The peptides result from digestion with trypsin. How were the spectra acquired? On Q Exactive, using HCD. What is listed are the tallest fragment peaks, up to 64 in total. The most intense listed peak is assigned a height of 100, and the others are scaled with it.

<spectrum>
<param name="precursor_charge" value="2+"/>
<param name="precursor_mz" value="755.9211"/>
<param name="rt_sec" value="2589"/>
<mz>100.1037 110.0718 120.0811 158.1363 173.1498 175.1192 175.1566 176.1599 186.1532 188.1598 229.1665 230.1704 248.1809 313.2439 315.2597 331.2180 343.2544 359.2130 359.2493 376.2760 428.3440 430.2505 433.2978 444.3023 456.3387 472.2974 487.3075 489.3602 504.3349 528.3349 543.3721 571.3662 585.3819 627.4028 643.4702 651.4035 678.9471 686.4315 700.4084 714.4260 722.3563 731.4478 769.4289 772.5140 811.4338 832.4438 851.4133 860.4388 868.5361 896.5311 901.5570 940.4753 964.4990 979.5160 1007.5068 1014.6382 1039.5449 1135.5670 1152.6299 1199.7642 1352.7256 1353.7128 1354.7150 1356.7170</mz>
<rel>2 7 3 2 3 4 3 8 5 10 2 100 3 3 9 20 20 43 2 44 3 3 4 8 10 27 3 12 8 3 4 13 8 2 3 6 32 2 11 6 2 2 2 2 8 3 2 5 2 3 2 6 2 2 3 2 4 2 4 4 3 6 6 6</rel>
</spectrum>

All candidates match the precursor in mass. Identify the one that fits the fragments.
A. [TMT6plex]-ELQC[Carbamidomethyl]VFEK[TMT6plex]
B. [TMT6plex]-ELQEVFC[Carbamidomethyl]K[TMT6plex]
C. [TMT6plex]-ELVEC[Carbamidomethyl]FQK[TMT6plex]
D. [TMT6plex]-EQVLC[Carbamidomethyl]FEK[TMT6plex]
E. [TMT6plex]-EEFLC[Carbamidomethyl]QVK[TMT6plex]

It is C, [TMT6plex]-ELVEC[Carbamidomethyl]FQK[TMT6plex].

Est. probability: 0.99
Peak annotations:
- 230.1704: whole tag
- 376.2760: y1
- 359.2130: b1
- 472.2974: b2
- 331.2180: a1
- 571.3662: b3
- 700.4084: b4
- 504.3349: y2
- 444.3023: a2
- 811.4338: y4
- 940.4753: y5
- 651.4035: y3
- 860.4388: b5
- 1152.6299: y7
- 543.3721: a3
- 1039.5449: y6
- 487.3075: y2-NH3
- 832.4438: a5
- 120.0811: immonium F
- 1007.5068: b6
- 979.5160: a6
- 359.2493: y1-NH3
- 1135.5670: b7